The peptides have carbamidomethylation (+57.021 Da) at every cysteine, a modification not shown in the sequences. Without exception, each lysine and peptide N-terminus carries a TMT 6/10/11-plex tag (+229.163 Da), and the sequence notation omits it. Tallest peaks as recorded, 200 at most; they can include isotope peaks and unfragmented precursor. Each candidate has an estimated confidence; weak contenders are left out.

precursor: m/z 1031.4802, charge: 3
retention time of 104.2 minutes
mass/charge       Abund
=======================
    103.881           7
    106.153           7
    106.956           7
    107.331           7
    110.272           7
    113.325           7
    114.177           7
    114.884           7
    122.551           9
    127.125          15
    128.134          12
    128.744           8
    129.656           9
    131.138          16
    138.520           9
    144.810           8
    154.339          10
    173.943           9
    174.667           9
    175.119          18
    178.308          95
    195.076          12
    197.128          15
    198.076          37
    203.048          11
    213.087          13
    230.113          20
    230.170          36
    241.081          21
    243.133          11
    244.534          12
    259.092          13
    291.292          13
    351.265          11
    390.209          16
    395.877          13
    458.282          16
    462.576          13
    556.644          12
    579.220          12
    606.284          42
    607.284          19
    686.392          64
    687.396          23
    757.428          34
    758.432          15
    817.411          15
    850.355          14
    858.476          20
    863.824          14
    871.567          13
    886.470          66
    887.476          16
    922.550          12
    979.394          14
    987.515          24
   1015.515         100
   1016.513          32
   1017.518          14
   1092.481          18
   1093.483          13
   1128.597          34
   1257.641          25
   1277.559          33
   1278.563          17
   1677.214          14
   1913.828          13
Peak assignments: 175.119 y(1), 390.209 y(3), 606.284 y(5), 850.355 y(7), 979.394 y(8), 1092.481 y(9), 1277.559 y(12), 458.282 b(2), 686.392 b(4), 757.428 b(5), 886.470 b(6), 1015.515 b(7), 1128.597 b(8), 1257.641 b(9), 858.476 a(6), 987.515 a(7), 230.113 internal TQ, 241.081 internal EE-H2O, 243.133 internal EL, 259.092 internal EE, 230.170 cleaved tag, 127.125 reporter, 128.134 reporter, 131.138 reporter, 607.284 y(5) isotope, 687.396 b(4) isotope, 758.432 b(5) isotope, 887.476 b(6) isotope, 1016.513 b(7) isotope, 1017.518 b(7) 2nd isotope, 1093.483 y(9) isotope, 1278.563 y(12) isotope
Sequences that fit:
1. IDLDAEELETQEEAGGALEEDSEQSR (99%)
Mods: only the fixed ones
Chemical formula: C123[13C]4H203N32[15N]O56
Calculated mass: 3091.4156 Da
Backbone bonds with an ion: 14 of 25
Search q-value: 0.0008
Source protein: Solute carrier family 5 member 4B (Slc5a4b, Q91ZP4)
Protein positions: 571-596
Precursor neutral mass: 3091.419 Da
Order not shown by the fragments: I1-D2, L3-D4, T10-A14, G15-A17, E20-D21, S22-E23, Q24-S25

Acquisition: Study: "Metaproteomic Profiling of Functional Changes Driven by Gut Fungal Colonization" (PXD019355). Species: Mus musculus. The sample: material: jejunal tissue. The peptides come from proteins digested with trypsin. Recorded with HCD fragmentation (instrument: Orbitrap Fusion Lumos).